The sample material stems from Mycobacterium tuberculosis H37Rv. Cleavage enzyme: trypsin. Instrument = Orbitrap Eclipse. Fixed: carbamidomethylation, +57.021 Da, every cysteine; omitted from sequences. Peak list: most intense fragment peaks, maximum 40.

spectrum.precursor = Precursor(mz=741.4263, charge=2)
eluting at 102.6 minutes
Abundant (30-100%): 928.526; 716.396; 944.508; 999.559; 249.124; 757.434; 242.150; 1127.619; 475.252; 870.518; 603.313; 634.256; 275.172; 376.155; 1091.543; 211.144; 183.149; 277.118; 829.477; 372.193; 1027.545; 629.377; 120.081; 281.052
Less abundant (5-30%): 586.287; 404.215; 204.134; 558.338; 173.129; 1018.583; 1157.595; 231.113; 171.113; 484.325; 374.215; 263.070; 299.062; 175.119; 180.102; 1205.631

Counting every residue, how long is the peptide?
Residue count: 15.

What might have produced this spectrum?
VAALQEIQAAIGAAR
Match probability: 99%

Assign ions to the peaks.
175.119 y1, 374.215 y4, 558.338 y6, 629.377 y7, 757.434 y8, 870.518 y9, 999.559 y10, 1127.619 y11, 171.113 b2, 242.150 b3
Another precursor seems to contribute: EFLM[Oxidation]DLLQAEAGK, charge 2, m/z 740.87; its peaks: 204.134 y2, 275.172 y3, 277.118 b2, 404.215 y4, 475.252 y5, 603.313 y6, 716.396 y7, 829.477 y8, 944.508 y9, 1091.543 y10